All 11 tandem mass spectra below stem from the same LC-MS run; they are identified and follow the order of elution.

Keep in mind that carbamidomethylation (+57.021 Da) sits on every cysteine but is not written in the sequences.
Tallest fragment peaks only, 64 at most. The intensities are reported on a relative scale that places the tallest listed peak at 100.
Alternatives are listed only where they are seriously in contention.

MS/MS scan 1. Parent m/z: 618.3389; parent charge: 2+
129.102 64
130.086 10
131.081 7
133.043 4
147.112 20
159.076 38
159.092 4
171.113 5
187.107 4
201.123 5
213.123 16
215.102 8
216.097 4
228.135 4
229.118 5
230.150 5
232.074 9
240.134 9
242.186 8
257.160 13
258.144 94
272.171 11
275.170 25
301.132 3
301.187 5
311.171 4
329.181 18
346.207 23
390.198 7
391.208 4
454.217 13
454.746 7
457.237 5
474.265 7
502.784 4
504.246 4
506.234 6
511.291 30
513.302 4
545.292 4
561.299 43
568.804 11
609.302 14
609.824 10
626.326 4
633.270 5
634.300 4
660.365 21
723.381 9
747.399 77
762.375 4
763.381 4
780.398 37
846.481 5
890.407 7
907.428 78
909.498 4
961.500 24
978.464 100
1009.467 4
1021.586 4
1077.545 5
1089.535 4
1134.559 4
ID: VDLKGPHVDQK
Match confidence: 0.99
Peak identities: 258.144 = y2-NH3+, 129.102 = y1-H2O+, 780.398 = y7+, 511.291 = y9++, 275.170 = y2+, 961.500 = b9+, 147.112 = y1+, 609.302 = y5-NH3+, 257.160 = b5++, 568.804 = y10++, 609.824 = prec-NH3++, 130.086 = y1-NH3+, 723.381 = y6+, 215.102 = b2+, 454.746 = y8++, 390.198 = y3+, 846.481 = b8+, 502.784 = y9-NH3++, 513.302 = b5+, 187.107 = a2+, 545.292 = b10++, 391.208 = int GPHV, 626.326 = y5+, 763.381 = y7-NH3+, 762.375 = y7-H2O+, 1021.586 = y9+
Probably co-isolated: TGVACSVSQAQK (2+, m/z 618.30): 159.076 = b2+, 329.181 = b4+, 346.207 = y3+, 474.265 = y4+, 561.299 = y5+, 660.365 = y6+, 747.399 = y7+, 890.407 = b9+, 907.428 = y8+, 978.464 = y9+, 1134.559 = y11+

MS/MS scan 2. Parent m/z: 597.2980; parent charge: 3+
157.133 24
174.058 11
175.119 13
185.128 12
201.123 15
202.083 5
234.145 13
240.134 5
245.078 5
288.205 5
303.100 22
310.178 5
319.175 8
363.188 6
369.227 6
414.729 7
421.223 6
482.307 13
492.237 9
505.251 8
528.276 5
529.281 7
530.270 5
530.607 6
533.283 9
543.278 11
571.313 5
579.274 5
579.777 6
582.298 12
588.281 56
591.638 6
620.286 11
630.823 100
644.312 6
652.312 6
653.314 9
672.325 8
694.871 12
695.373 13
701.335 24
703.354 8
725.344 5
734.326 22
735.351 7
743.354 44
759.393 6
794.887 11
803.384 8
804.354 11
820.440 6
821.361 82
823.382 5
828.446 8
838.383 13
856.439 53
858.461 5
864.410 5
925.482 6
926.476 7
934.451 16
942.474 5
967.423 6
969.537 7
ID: ALEKEGDILSNQEESK
Match confidence: 0.99
Peak identities: 821.361 = y7+, 856.439 = b8+, 743.354 = b7+, 157.133 = a2+, 734.326 = y6+, 934.451 = y8+, 234.145 = y2+, 185.128 = b2+, 620.286 = y5+, 492.237 = y4+, 803.384 = y14++, 828.446 = a8+, 969.537 = b9+, 363.188 = y3+, 725.344 = b7-H2O+, 571.313 = b5+

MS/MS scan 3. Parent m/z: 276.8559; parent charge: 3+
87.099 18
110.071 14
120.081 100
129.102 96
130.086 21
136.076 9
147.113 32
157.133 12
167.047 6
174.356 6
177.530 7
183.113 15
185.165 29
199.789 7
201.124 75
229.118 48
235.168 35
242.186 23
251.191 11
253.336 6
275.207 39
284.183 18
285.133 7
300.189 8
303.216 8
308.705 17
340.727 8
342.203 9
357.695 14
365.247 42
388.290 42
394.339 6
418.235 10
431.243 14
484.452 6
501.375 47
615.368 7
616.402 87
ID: VLDILKK
Match confidence: 0.99
Peak identities: 129.102 = y1-H2O+, 616.402 = y5+, 501.375 = y4+, 388.290 = y3+, 365.247 = y6++, 275.207 = y2+, 147.113 = y1+, 185.165 = a2+, 130.086 = y1-NH3+, 308.705 = y5++, 251.191 = y4++, 342.203 = int LDI, 300.189 = a3+

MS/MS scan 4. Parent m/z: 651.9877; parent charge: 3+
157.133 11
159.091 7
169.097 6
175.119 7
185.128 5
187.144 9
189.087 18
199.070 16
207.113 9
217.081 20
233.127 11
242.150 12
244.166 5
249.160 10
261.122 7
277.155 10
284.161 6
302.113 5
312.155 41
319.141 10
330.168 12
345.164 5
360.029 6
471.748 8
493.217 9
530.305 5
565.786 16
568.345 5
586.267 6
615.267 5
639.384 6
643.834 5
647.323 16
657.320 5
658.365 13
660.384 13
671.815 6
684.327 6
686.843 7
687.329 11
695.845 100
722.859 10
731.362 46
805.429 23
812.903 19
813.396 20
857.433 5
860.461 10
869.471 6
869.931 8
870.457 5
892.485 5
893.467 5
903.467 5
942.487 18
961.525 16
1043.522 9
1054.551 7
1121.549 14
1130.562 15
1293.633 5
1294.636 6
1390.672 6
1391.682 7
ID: DTLYAPYSTHFQLQNR
Match confidence: 0.99
Peak identities: 695.845 = y11++, 731.362 = y12++, 312.155 = b3-H2O+, 805.429 = y6+, 217.081 = b2+, 812.903 = y13++, 189.087 = a2+, 942.487 = y7+, 199.070 = b2-H2O+, 647.323 = y10++, 565.786 = y9++, 1130.562 = y9+, 658.365 = y5+, 242.150 = int QL, 330.168 = b3+, 233.127 = int PY-CO, 687.329 = y11-NH3++, 277.155 = int LY, 722.859 = y12-NH3++, 249.160 = int LY-CO, 1043.522 = y8+, 471.748 = y7++, 175.119 = y1+, 1391.682 = y11+ M+1, 686.843 = y11-H2O++, 261.122 = int PY, 169.097 = int AP, 1390.672 = y11+, 1294.636 = y10+ M+1, 1293.633 = y10+, 530.305 = y4+

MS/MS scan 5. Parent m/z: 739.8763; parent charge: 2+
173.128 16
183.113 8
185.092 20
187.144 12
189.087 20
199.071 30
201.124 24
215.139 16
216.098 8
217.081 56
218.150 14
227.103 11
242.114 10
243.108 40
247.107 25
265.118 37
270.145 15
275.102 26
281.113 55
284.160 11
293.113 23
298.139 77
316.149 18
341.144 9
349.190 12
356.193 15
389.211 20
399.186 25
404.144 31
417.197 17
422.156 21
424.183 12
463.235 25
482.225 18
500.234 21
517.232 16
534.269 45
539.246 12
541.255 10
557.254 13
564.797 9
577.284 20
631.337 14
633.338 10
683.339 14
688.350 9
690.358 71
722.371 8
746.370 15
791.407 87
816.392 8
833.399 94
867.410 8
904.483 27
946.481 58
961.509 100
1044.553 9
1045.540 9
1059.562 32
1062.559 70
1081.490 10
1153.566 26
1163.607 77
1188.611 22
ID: DTVTTGLTGVANMAK
Match confidence: 0.99
Peak identities: 961.509 = y10+, 791.407 = y8+, 1163.607 = y12+, 298.139 = b3-H2O+, 690.358 = y7+, 1062.559 = y11+, 217.081 = b2+, 534.269 = y5+, 199.071 = b2-H2O+, 904.483 = y9+, 463.235 = y4+, 399.186 = b4-H2O+, 201.124 = y2-NH3+, 500.234 = b5-H2O+, 189.087 = a2+, 316.149 = b3+, 417.197 = b4+, 215.139 = int LT, 218.150 = y2+, 557.254 = b6-H2O+, 187.144 = int LT-CO, 349.190 = y3+, 633.338 = y6+, 1045.540 = y11-NH3+, 1044.553 = y11-H2O+, 688.350 = b7+

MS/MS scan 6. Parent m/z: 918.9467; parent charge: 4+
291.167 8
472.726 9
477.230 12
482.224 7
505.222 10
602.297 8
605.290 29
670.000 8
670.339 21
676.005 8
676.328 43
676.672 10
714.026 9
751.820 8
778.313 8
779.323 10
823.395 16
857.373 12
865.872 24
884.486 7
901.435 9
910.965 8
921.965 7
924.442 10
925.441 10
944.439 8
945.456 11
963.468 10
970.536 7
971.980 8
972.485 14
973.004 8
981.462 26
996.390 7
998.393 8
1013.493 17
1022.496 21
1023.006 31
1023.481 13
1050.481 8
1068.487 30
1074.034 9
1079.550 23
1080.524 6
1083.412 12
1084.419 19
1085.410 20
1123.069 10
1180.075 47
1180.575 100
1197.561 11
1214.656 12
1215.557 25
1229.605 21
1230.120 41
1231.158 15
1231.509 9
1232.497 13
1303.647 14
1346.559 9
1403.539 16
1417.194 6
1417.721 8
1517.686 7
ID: NVLSDSRPASSSRPGASTATTISDVFSGTFAGAGESGK
Match confidence: 0.90
Peak identities: 1180.575 = b24++ M+1, 1180.075 = b24++, 676.328 = y8+, 1023.006 = b21++ M+1, 1068.487 = y12+, 605.290 = y7+, 981.462 = y11+, 1215.557 = y13+, 670.339 = b13-H2O++, 1022.496 = b21++, 1229.605 = b25++, 1013.493 = b21-H2O++, 823.395 = y9+, 972.485 = b20++ M+1, 477.230 = y5+, 1197.561 = y13-H2O+, 925.441 = y10+ M+1, 963.468 = y11-H2O+, 924.442 = y10+, 971.980 = b20++, 291.167 = y3+, 1050.481 = y12-H2O+, 482.224 = y11-H2O++, 1417.194 = b29-NH3++

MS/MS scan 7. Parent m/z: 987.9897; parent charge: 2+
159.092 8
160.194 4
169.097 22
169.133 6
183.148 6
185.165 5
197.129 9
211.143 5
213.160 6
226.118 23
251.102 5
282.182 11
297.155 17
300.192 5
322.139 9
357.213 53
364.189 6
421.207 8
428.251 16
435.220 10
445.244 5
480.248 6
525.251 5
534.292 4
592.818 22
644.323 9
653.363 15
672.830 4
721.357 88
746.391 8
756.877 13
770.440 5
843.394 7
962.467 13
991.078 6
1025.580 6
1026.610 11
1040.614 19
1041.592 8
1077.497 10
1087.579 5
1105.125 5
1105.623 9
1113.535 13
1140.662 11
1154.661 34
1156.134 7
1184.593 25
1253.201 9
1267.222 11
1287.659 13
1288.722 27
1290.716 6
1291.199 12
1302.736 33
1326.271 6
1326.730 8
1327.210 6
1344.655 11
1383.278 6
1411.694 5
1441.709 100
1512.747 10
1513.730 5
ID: VLSYAPGPLDTDMQQLAR
Match confidence: 0.90
Peak identities: 1441.709 = y13+, 721.357 = y13++, 226.118 = int APG, 756.877 = y14++, 962.467 = y8+, 1344.655 = y12+, 282.182 = b3-H2O+, 1077.497 = y9+, 1512.747 = y14+, 322.139 = int SYA, 644.323 = y11++, 746.391 = y6+, 364.189 = int LSY, 480.248 = int PGPLD, 213.160 = b2+, 300.192 = b3+, 445.244 = b4-H2O+, 185.165 = a2+, 672.830 = y12++, 534.292 = b5+

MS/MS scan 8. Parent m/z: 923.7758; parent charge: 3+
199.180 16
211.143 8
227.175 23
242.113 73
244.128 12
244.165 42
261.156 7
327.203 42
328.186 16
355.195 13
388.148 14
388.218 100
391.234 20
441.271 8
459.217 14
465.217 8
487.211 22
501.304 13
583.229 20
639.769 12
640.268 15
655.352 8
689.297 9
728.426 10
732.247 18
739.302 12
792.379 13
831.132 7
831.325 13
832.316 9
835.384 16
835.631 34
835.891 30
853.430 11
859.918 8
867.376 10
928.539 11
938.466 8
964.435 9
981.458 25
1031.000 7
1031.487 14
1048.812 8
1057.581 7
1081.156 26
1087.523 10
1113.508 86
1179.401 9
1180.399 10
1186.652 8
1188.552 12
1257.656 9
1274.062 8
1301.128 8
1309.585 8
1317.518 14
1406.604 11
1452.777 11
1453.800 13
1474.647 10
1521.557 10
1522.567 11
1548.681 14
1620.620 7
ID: ANSDVPGDMTDDVPVAQETVQVIPGSK
Match confidence: 0.90
Peak identities: 388.218 = y4+, 487.211 = b5+, 388.148 = b4+, 459.217 = a5+, 1317.518 = b13+, 501.304 = y5+, 928.539 = y9+, 728.426 = y7+, 1057.581 = y10+

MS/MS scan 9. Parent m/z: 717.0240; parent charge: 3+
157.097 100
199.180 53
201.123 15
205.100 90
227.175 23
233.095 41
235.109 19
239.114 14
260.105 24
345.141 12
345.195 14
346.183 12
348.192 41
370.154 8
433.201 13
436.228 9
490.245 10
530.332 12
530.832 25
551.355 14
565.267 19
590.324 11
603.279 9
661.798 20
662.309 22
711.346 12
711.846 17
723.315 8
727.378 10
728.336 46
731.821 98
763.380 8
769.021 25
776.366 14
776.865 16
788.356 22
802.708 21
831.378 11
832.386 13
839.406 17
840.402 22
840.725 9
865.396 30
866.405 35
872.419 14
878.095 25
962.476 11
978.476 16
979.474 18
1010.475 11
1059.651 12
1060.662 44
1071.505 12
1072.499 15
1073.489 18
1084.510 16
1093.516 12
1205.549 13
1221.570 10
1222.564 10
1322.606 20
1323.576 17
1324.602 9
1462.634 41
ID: IISFLLPCDESFHSLQSR
Match confidence: 0.90
Peak identities: 731.821 = y12++, 199.180 = a2+, 1462.634 = y12+, 348.192 = int ISF, 227.175 = b2+, 788.356 = y13++, 979.474 = b17-NH3++, 1073.489 = y9-NH3+, 1205.549 = y10+, 711.346 = prec-NH3+++, 590.324 = y5+, 727.378 = y6+, 603.279 = y10++

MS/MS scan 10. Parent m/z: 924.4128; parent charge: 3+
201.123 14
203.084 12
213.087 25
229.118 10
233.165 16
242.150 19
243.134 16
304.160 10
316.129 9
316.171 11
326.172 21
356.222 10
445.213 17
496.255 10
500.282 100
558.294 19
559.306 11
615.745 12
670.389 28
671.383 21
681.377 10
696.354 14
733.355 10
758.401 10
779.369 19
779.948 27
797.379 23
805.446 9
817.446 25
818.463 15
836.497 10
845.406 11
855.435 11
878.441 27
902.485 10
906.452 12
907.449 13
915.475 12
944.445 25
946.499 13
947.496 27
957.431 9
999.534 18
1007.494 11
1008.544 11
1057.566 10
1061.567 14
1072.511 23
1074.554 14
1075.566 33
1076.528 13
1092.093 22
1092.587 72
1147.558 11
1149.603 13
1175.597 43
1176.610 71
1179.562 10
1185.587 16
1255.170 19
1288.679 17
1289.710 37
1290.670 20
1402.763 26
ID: SPMMPENAENEGDALLQFTAEFSSR
Match confidence: 0.90
Peak identities: 944.445 = y8+, 797.379 = y7+, 1072.511 = y9+, 779.369 = y7-H2O+, 1185.587 = y10+, 496.255 = y4+, 957.431 = y17++, 316.129 = b3+

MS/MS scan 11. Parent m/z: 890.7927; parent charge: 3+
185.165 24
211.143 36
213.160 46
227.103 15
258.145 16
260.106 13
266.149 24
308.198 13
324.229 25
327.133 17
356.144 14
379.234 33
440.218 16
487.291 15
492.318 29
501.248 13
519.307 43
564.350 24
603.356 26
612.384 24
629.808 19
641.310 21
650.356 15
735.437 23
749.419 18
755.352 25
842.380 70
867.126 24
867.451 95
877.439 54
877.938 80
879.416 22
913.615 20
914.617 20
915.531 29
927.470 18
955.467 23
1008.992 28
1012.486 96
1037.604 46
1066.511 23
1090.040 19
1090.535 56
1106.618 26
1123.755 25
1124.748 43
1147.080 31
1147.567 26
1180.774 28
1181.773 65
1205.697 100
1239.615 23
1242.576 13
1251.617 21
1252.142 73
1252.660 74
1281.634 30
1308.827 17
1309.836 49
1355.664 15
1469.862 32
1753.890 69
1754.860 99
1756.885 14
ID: APPLIYYVPDFISKEEEDYLLR
Match confidence: 0.90
Peak identities: 867.451 = b15++, 877.938 = y14++ M+1, 1753.890 = y14+, 877.439 = y14++, 379.234 = b4+, 1281.634 = y10+, 492.318 = b5+, 324.229 = int PLI, 564.350 = y4+, 266.149 = b3+, 1066.511 = y8+, 1239.615 = b21-H2O++, 641.310 = y10++, 1090.040 = y17++, 749.419 = int PLIYYV, 440.218 = int IYY, 487.291 = int PLIY, 650.356 = int PLIYY, 308.198 = int PPL

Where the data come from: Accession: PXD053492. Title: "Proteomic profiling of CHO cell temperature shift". Species sampled: Cricetulus griseus. Digestion: trypsin. Instrument used: Orbitrap Eclipse. Fragmentation used: HCD.